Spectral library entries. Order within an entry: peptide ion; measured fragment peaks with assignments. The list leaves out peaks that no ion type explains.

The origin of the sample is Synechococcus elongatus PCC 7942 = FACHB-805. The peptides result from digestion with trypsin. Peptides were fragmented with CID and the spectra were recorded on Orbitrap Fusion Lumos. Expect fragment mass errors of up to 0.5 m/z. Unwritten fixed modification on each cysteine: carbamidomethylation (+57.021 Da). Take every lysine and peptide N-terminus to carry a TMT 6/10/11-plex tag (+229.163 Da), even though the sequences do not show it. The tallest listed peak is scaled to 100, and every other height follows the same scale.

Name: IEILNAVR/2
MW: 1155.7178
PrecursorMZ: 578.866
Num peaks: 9
230.04 100 y4(2+)
315.25 53 a1
343.25 60 b1
345.20 33 y3
569.64 56 parent-H2O(2+)
572.28 39 y5
812.69 48 b5
814.45 82 y7
815.49 41 y7 13C
How sure: 90%

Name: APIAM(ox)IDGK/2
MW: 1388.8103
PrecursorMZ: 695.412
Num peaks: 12
301.18 40 b1
376.31 11 y1
433.36 100 y2
434.31 15 y2 13C
511.42 10 b3
545.49 27 y8(2+)
548.39 10 y3
686.61 26 parent-H2O(2+)
957.53 70 b7
958.55 15 b7 13C
1089.68 50 y8
1090.72 8 y8 13C
How sure: 99%